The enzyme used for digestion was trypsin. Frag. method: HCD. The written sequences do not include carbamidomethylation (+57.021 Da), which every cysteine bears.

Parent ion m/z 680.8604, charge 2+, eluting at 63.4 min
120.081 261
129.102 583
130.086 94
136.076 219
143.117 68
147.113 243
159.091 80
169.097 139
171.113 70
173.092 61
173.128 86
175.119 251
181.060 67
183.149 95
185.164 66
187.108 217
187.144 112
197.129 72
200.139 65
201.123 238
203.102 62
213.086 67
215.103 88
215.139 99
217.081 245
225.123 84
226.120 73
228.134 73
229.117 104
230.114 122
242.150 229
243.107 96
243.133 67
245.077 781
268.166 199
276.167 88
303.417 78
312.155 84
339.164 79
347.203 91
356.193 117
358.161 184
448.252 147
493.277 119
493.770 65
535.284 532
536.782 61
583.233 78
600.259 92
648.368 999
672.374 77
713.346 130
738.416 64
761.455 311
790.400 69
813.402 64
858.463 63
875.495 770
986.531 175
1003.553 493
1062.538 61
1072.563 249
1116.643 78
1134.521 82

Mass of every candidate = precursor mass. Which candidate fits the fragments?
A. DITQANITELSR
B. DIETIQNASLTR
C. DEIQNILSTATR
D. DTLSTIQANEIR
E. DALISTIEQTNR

Result: C, DEIQNILSTATR. Matching the b and y ions to the spectrum gives 2 for A, 5 for B, 14 for C, 2 for D and 2 for E.

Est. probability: 0.99
Fragment assignments: y6 at 648.368, b2 at 245.077, y8 at 875.495, y5 at 535.284, y9 at 1003.553, y7 at 761.455, y1 at 175.119, a2 at 217.081, LS internal at 201.123, IQ internal at 242.150, b3 at 358.161, y9-NH3 at 986.531, y4 at 448.252, b6 at 713.346, y9-H2O 2+ at 493.277, IQN internal at 356.193, EI-CO internal at 215.139, QN internal at 243.107, b5 at 600.259, y3 at 347.203, y2 at 276.167, LS-CO internal at 173.128, EI-H2O internal at 225.123, y10 at 1116.643, b5-NH3 at 583.233, NI internal at 228.134, EI internal at 243.133, NI-CO internal at 200.139, y9-NH3 2+ at 493.770, y8-NH3 at 858.463, TA internal at 173.092